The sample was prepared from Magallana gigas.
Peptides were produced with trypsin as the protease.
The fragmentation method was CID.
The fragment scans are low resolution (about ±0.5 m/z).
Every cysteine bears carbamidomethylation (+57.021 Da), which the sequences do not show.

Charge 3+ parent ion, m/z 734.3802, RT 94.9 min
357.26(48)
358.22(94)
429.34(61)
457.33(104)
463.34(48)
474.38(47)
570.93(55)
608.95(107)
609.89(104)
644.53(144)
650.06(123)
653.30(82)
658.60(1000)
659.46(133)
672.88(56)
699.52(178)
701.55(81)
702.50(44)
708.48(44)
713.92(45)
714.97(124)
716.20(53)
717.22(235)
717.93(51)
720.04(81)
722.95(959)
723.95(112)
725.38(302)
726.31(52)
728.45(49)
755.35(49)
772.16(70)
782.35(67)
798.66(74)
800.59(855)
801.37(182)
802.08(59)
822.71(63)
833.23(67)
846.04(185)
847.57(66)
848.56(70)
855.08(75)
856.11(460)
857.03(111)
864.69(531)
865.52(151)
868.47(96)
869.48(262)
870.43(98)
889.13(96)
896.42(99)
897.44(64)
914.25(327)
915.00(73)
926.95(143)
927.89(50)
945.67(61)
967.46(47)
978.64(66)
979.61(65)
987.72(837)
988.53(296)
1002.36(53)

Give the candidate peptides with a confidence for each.
QVFVQGNIPNHANGFGINFK (confidence 99%)

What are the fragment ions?
658.60 [y12++] | 800.59 [y15++] | 987.72 [y18++] | 864.69 [y16++] | 914.25 [y17++] | 725.38 [y6+] | 869.48 [b8-NH3+] | 644.53 [b12-H2O++] | 714.97 [y13++] | 608.95 [b11-H2O++] | 457.33 [b4-NH3+] | 896.42 [y8+] | 870.43 [b8-NH3+ isotope] | 868.47 [b8-H2O+] | 358.22 [b3-NH3+] | 653.30 [b12++] | 701.55 [b13-H2O++] | 772.16 [y14++] | 782.35 [y7+] | 726.31 [y6+ isotope] | 755.35 [b7-H2O+] | 357.26 [b3-H2O+] | 474.38 [b4+] | 967.46 [y9+]